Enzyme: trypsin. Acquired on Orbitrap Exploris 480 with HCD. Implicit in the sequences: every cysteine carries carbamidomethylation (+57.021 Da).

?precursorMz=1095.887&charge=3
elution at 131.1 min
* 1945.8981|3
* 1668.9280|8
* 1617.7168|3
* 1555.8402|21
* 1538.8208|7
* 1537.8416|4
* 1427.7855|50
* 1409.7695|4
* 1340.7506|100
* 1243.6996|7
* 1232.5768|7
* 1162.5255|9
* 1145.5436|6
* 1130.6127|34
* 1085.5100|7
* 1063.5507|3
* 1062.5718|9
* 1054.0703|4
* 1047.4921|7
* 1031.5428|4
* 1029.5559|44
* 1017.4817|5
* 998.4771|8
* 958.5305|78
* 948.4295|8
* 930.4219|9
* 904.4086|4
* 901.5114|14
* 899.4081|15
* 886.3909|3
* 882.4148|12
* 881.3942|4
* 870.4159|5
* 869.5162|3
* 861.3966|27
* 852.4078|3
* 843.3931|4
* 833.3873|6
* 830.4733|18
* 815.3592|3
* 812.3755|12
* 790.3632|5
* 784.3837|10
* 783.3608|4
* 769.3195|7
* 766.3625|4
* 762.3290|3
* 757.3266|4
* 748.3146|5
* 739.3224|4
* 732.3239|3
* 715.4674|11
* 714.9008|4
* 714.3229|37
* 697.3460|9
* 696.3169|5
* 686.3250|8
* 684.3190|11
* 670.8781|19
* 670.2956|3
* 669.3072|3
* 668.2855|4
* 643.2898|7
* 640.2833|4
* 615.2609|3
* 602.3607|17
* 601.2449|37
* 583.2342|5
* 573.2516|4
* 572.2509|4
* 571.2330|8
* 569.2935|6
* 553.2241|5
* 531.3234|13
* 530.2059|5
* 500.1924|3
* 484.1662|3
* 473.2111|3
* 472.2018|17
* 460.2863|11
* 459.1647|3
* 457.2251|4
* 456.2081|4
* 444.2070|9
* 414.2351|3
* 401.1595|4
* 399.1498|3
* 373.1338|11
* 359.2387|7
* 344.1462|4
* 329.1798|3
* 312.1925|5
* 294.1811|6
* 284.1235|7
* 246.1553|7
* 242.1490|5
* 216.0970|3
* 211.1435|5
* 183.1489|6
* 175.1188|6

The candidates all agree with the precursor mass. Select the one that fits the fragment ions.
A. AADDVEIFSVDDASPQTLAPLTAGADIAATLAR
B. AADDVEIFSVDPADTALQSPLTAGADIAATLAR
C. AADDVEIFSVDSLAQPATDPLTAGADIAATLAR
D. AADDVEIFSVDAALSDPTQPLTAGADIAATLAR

(B)
Count the b and y ions that match: 24 for A, 27 for B, 24 for C and 24 for D.

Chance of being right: 99%
Labelled peaks: 175.1188 -> y1; 246.1553 -> y2; 359.2387 -> y3; 460.2863 -> y4; 531.3234 -> y5; 602.3607 -> y6; 830.4733 -> y8; 901.5114 -> y9; 958.5305 -> y10; 1130.6127 -> y12; 1243.6996 -> y13; 1340.7506 -> y14; 670.8781 -> y14++; 1427.7855 -> y15; 1555.8402 -> y16; 1668.9280 -> y17; 1062.5718 -> y22++; 373.1338 -> b4; 472.2018 -> b5; 601.2449 -> b6; 714.3229 -> b7; 861.3966 -> b8; 948.4295 -> b9; 1047.4921 -> b10; 1162.5255 -> b11; 1617.7168 -> b16; 1945.8981 -> b19; 1409.7695 -> y15-H2O; 1537.8416 -> y16-H2O; 1538.8208 -> y16-NH3; 583.2342 -> b6-H2O; 696.3169 -> b7-H2O; 843.3931 -> b8-H2O; 930.4219 -> b9-H2O; 444.2070 -> a5; 573.2516 -> a6; 183.1489 -> internal PL-CO; 211.1435 -> internal PL; 216.0970 -> internal QS; 242.1490 -> internal LQ; 284.1235 -> internal DPA; 294.1811 -> internal PLT-H2O; 312.1925 -> internal PLT; 329.1798 -> internal LQS; 344.1462 -> internal DVE; 399.1498 -> internal DPAD; 414.2351 -> internal TALQ; 456.2081 -> internal PADTA; 457.2251 -> internal DVEI; 569.2935 -> internal PADTAL